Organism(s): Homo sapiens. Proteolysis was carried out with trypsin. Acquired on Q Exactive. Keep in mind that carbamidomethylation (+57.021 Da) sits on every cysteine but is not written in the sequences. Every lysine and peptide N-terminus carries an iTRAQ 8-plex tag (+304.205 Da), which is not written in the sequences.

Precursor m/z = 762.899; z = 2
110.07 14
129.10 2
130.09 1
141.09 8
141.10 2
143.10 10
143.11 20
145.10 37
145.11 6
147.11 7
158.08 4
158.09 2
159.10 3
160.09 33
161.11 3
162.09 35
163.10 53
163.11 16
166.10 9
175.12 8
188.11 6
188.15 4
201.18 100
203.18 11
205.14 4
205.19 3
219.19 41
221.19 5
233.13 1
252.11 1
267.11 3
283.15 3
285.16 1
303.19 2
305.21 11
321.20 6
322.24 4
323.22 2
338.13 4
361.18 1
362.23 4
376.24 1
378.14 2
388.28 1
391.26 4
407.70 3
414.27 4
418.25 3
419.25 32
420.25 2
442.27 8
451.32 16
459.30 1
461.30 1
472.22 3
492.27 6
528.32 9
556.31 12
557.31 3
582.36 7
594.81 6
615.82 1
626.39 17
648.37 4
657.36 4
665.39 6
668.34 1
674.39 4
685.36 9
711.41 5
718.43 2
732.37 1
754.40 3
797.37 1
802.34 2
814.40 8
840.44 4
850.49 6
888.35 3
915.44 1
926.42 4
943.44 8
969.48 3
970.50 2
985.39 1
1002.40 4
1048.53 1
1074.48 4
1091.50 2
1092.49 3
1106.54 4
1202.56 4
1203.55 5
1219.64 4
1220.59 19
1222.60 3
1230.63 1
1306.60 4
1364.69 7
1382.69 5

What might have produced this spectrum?
1) NHEEEMK (confidence 99%)

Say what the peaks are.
[(451.32, "y1"), (582.36, "y2"), (711.41, "y3"), (840.44, "y4"), (969.48, "y5"), (1106.54, "y6"), (419.25, "b1"), (556.31, "b2"), (685.36, "b3"), (814.40, "b4"), (407.70, "b4(2+)"), (943.44, "b5"), (472.22, "b5(2+)"), (1074.48, "b6"), (668.34, "b3-NH3"), (797.37, "b4-NH3"), (926.42, "b5-NH3"), (391.26, "a1"), (528.32, "a2"), (657.36, "a3"), (915.44, "a5"), (754.40, "precursor-NH3(2+)"), (110.07, "imm H"), (305.21, "whole tag")]

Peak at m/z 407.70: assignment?
m/z 407.70 is assigned as b4(2+), that is, the first 4 residues (NHEE), charge 2+.

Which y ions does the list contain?
y1, y2, y3, y4, y5 and y6.

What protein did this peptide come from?
Keratin, type I cytoskeletal 24 (KRT24, Q2M2I5), residues 282 to 288 (not unique: other genes encoding it, 5).